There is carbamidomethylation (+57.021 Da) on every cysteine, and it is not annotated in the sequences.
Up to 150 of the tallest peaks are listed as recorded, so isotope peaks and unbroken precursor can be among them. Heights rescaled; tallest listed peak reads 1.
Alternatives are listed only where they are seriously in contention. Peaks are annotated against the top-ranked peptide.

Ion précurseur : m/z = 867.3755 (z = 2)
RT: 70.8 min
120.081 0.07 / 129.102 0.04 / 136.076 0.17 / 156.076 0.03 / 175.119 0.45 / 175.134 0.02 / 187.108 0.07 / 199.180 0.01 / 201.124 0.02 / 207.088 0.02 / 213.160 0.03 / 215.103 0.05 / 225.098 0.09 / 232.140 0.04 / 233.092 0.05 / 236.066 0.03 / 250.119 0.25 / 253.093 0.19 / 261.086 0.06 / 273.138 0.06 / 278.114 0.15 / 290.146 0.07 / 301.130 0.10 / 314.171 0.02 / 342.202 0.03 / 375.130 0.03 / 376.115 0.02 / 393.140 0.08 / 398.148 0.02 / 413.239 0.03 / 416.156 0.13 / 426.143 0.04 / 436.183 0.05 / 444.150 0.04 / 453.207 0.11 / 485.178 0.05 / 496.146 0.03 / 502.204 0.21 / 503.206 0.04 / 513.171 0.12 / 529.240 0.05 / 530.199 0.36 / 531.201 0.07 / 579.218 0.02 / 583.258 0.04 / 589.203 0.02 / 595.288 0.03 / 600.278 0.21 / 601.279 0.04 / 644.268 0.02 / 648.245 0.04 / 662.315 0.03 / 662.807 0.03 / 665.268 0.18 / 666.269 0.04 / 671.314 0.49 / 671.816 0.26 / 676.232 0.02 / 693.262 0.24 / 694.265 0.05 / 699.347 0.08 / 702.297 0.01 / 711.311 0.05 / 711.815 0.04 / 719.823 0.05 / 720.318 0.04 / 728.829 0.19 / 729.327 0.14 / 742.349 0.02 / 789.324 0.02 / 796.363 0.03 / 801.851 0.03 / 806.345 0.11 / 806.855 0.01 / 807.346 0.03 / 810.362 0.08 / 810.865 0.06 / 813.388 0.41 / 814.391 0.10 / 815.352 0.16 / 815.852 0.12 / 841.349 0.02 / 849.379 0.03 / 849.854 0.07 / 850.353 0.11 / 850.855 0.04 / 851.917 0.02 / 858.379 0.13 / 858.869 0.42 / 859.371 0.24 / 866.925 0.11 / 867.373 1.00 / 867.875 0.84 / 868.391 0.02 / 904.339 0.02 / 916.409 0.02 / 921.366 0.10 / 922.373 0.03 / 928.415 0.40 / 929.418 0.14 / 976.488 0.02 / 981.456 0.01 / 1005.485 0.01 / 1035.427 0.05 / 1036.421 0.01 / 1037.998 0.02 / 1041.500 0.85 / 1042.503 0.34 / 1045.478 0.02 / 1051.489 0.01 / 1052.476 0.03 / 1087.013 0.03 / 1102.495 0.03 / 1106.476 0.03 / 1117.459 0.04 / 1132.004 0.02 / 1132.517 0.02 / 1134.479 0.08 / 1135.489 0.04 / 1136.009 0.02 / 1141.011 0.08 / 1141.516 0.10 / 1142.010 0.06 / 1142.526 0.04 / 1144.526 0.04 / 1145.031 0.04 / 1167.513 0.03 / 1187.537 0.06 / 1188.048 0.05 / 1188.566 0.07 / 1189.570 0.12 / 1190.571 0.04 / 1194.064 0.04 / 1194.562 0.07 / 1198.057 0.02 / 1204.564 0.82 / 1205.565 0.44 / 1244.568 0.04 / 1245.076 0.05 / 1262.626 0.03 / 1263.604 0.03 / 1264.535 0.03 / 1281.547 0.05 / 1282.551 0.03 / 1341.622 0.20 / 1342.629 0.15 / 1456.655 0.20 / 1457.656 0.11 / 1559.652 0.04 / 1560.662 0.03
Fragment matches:
120.081: imm F
136.076: imm Y
175.119: y1
225.098: internal DH-CO
250.119: a2
253.093: internal DH
261.086: b2-NH3
278.114: b2
290.146: y2
301.130: internal HY
375.130: b3-H2O
376.115: b3-NH3
393.140: b3
416.156: internal YDH
436.183: y3-NH3
453.207: y3
502.204: a4
503.206: a4 M+1
513.171: b4-NH3
529.240: internal DHYL
530.199: b4
531.201: b4 M+1
579.218: internal YDHY
600.278: y4
601.279: y4 M+1
662.315: y10-H2O^2
662.807: y10-NH3^2
665.268: a5
666.269: a5 M+1
671.314: y10^2
671.816: y10^2 M+1
676.232: b5-NH3
693.262: b5
694.265: b5 M+1
699.347: y5
719.823: y11-H2O^2
728.829: y11^2
729.327: y11^2 M+1
789.324: b6-NH3
796.363: y6-NH3
801.851: y12-NH3^2
806.345: b6
807.346: b6 M+1
810.362: y12^2
810.865: y12^2 M+1
813.388: y6
814.391: y6 M+1
858.379: parent-H2O^2
858.869: parent-NH3^2
859.371: parent-NH3^2 M+1
904.339: b7-NH3
921.366: b7
922.373: b7 M+1
928.415: y7
929.418: y7 M+1
1041.500: y8
1042.503: y8 M+1
1117.459: b9-NH3
1134.479: b9
1135.489: b9 M+1
1187.537: y9-NH3
1204.564: y9
1205.565: y9 M+1
1264.535: b10-NH3
1281.547: b10
1282.551: b10 M+1
1341.622: y10
1342.629: y10 M+1
1456.655: y11
1457.656: y11 M+1
1559.652: b12
1560.662: b12 M+1
Candidate sequences:
1) NYDHYLDNVFYDR (90%)
Molecular formula: C79H104N20O25
Calculated mass: 1732.7481 Da
Mass error: -6.7 ppm
Explained intensity: 69%
Cleavages seen: 12 of 12
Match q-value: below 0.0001
Order not fixed by the main ion series: none

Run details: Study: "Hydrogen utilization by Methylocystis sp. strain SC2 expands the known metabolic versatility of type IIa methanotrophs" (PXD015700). The sample derives from Methylocystis hydrogenophila. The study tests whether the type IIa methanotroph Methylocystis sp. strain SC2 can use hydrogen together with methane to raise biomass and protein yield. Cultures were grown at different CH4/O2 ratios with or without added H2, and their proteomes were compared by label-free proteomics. Experimental condition: strain: SC2; material: cells. Protease for the digest: trypsin. The instrument was Q Exactive.